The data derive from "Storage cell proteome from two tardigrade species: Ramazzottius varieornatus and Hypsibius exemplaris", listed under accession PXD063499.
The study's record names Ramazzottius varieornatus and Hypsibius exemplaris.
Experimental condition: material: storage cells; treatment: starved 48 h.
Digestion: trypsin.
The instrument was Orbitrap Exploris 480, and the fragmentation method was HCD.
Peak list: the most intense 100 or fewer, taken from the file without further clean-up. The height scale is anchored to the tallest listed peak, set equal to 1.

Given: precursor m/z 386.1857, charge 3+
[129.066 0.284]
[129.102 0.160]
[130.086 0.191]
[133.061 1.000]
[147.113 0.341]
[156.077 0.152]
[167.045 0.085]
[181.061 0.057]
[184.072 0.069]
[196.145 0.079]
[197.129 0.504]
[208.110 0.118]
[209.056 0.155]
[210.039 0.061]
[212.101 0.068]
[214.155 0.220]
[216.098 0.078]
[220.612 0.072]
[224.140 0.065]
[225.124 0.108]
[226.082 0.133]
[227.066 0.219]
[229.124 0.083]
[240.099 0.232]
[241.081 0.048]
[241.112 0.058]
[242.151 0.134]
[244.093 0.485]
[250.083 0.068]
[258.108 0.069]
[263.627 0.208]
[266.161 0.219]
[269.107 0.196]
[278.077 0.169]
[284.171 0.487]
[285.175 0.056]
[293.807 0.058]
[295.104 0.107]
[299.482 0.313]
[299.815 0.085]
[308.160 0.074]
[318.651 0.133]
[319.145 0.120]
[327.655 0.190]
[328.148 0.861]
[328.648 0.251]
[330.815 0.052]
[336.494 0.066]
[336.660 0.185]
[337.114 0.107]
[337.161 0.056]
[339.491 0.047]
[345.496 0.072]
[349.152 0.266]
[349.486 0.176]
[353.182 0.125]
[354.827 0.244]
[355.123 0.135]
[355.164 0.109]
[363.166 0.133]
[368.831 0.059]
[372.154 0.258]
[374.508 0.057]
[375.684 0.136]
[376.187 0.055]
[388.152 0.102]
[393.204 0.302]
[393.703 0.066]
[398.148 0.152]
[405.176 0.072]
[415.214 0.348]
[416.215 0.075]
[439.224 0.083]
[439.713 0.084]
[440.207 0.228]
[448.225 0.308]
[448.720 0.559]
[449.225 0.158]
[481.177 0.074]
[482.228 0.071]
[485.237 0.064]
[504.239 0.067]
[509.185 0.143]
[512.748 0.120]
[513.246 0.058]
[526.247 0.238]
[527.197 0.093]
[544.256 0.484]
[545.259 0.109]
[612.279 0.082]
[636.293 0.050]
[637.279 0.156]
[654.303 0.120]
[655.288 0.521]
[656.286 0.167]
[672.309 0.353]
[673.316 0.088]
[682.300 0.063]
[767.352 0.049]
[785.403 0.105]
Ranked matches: {"DQQIQEMHK": "almost certain"}
Chemical formula: C47H77N15O17S | Monoisotopic mass: 1155.5343 Da | Explained intensity: 58% | Cleavages seen: 7 of 8 | Protein's organism: Ramazzottius varieornatus | Precursor neutral mass: 1155.535 Da | Order not fixed by the main ion series: D1-Q2
Fragment ions:
mz,ion
129.102,y1-H2O
130.086,y1-NH3
147.113,y1
208.110,y3++
214.155,internal QI-CO
216.098,a2
226.082,b2-H2O
227.066,b2-NH3
240.099,internal QE-H2O
241.112,internal MH-CO
242.151,internal QI
244.093,b2
258.108,internal QE
263.627,y4-H2O++
266.161,y2-H2O
269.107,internal MH
284.171,y2
285.175,y2 iso1
327.655,y5-H2O++
328.148,y5-NH3++
328.648,y5-NH3++ iso1
336.660,y5++
337.161,y5++ iso1
355.123,b3-NH3
372.154,b3
393.204,y6++
393.703,y6++ iso1
398.148,internal EMH
415.214,y3
416.215,y3 iso1
448.225,y7-H2O++
448.720,y7-NH3++
449.225,y7-NH3++ iso1
485.237,b4
512.748,y8-NH3++
513.246,y8-NH3++ iso1
526.247,y4-H2O
544.256,y4
545.259,y4 iso1
654.303,y5-H2O
655.288,y5-NH3
656.286,y5-NH3 iso1
672.309,y5
673.316,y5 iso1
785.403,y6